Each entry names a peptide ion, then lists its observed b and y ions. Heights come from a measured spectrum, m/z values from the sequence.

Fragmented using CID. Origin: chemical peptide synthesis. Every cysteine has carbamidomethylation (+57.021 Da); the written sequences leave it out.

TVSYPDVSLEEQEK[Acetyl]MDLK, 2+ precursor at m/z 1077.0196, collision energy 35
375.224	5	y3
451.219	2	b4
506.264	8	y4
663.298	3	b6
676.370	9	y5
696.340	1	y11^2
745.874	1	y12^2
762.367	6	b7
805.412	10	y6
849.399	2	b8
851.914	100	y14^2
933.471	54	y7
947.425	1	b16^2
962.483	2	b9
976.961	56	y16^2
1003.967	2	b17^2
1062.514	19	y8
1191.556	27	y9
1220.568	2	b11
1304.640	15	y10
1348.627	1	b12
1391.672	54	y11
1477.669	2	b13
1490.741	7	y12
1605.768	2	y13
1647.775	3	b14
1702.820	50	y14
1778.815	2	b15
1865.884	11	y15
1893.842	4	b16
1952.916	2	y16

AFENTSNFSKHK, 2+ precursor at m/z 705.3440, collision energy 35
219.113	19	b2
284.172	56	y2
348.155	12	b3
412.267	12	y3
462.198	12	b4
499.299	56	y4
531.770	81	y9^2
563.246	38	b5
596.291	100	y10^2
632.291	81	b11^2
646.367	38	y5
650.278	19	b6
669.826	69	y11^2
760.410	38	y6
764.321	25	b7
847.442	100	y7
911.389	81	b8
948.490	62	y8
998.421	19	b9
1062.533	56	y9
1126.516	50	b10
1191.575	31	y10
1263.575	12	b11

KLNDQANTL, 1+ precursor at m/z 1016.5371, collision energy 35
347.193	3	y3
356.229	7	b3
418.230	1	y4
471.256	100	b4
546.288	21	y5
599.315	31	b5
661.315	6	y6
670.352	71	b6
775.358	8	y7
784.395	79	b7
885.442	97	b8
888.442	20	y8

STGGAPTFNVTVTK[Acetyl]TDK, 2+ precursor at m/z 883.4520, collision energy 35
363.187	5	y3
374.167	8	b5
533.293	6	y4
634.341	32	y5
696.872	86	y12^2
702.362	1	b14^2
719.336	3	b8
732.391	9	y13^2
733.409	10	y6
760.901	3	y14^2
789.412	17	y15^2
833.379	3	b9
834.457	35	y7
839.936	1	y16^2
932.447	7	b10
933.525	12	y8
1033.495	2	b11
1047.568	25	y9
1132.563	7	b12
1194.636	13	y10
1233.611	1	b13
1295.684	4	y11
1392.737	100	y12
1403.717	2	b14
1619.791	2	b16

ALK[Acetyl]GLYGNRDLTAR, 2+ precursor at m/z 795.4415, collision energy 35
347.204	3	y3
355.234	8	b3
412.255	4	b4
423.233	3	y7^2
451.744	1	y8^2
460.288	58	y4
525.340	4	b5
533.275	3	y9^2
575.315	9	y5
589.817	7	y10^2
618.328	5	y11^2
672.867	1	b12^2
688.403	5	b6
703.381	6	y12^2
708.386	13	b13^2
731.416	2	y6
745.424	1	b7
759.923	5	y13^2
902.480	2	y8
1015.568	6	b9
1065.544	2	y9
1130.595	100	b10
1235.649	1	y11
1243.679	5	b11
1344.727	5	b12
1415.764	17	b13

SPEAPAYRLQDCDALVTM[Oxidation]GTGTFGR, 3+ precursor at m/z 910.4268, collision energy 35
314.135	4	b3
379.209	5	y3
385.172	9	b4
421.695	1	y8^2
436.717	1	b8^2
472.219	9	y9^2
480.257	3	y4
493.259	1	b9^2
521.753	5	y10^2
537.278	12	y5
553.262	3	b6
557.288	3	b10^2
578.295	4	y11^2
613.814	2	y12^2
614.801	6	b11^2
638.326	9	y6
671.327	3	y13^2
694.817	19	b12^2
695.347	38	y7
716.325	6	b7
751.342	5	y14^2
752.330	11	b13^2
787.849	16	b14^2
808.856	5	y15^2
842.383	22	y8
844.391	52	b15^2
872.426	13	b8
893.925	37	b16^2
943.430	59	y9
944.449	28	b17^2
985.510	7	b9
1007.478	9	y18^2
1017.967	20	b18^2
1042.499	35	y10
1046.477	8	b19^2
1089.009	2	y19^2
1097.001	22	b20^2
1113.569	10	b10
1124.528	4	y20^2
1125.512	7	b21^2
1155.583	11	y11
1173.054	100	y21^2
1176.036	10	b22^2
1208.573	24	y22^2
1226.620	6	y12
1228.596	6	b11
1249.570	9	b23^2
1273.094	6	y23^2
1321.620	2	y24^2
1341.647	2	y13
1388.626	4	b12
1501.677	5	y14
1574.690	5	b14
1687.774	2	b15
1786.843	2	b16